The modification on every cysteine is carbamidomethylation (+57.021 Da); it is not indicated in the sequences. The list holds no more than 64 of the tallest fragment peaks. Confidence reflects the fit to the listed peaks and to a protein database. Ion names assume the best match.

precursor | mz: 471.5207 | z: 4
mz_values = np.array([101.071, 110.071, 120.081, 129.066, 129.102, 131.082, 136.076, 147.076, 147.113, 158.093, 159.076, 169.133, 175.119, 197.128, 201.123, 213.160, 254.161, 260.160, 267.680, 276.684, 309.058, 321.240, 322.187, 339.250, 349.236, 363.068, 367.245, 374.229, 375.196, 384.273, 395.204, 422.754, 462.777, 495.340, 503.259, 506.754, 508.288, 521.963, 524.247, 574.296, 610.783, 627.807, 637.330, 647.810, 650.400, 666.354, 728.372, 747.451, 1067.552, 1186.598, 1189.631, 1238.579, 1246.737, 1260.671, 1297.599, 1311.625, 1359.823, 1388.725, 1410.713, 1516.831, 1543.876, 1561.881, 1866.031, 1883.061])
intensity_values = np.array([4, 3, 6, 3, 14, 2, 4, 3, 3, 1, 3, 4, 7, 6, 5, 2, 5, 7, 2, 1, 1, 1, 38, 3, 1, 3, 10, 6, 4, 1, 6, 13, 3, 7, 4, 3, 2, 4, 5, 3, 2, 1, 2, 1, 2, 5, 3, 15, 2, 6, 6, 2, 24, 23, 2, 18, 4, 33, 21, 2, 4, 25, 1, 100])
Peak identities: 175.119: y1 +R, 322.187: y2 +F, 524.247: y4 +SD, 637.330: y5 +L, 1189.631: y10, 1260.671: y11 +A, 666.354: y12^2 +A, 1388.725: y13 +G, 1516.831: y14 +K, 254.161: b2 +RP, 367.245: b3 +I, 495.340: b4 +K, 276.684: b5^2 +G, 1246.737: b12, 1359.823: b13 +L, 1561.881: b15 +SD, 158.093: y1-17, 349.236: b3-18, 267.680: b5-18^2, 1543.876: b15-18, 339.250: a3, 1883.061: parent, 101.071: internal-GA-28, 129.066: internal-GA, 201.123: internal-LS, 120.081: immonium F
First choice: RPIKGAAGRPLELSDFR, very strong
PTMs: none
Formula: C83H139N27O23
Error: -0.0 ppm
Matched intensity: 64%
Cleavages seen: 10 of 16
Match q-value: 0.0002
From protein: Lamina-associated polypeptide 2, isoforms beta/gamma (TMPO, P42167)
Stretches of unproven order: R1-P2, G8-E12, S14-D15

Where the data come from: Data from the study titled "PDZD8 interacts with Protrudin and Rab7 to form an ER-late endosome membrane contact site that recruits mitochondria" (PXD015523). Organism: Homo sapiens. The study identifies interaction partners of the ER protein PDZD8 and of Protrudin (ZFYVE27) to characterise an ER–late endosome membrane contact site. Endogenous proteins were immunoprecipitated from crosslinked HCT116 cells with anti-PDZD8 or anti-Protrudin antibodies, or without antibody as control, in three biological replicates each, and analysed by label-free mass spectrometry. Conditions of this sample: strain: HCT116; material: cells; treatment: DSP crosslinking; extract: immunoprecipitation, on-bead tryptic digest. Proteins were digested with trypsin. The data come from Q Exactive Plus. Fragments with a clear isotope pattern were recalculated as singly charged ions.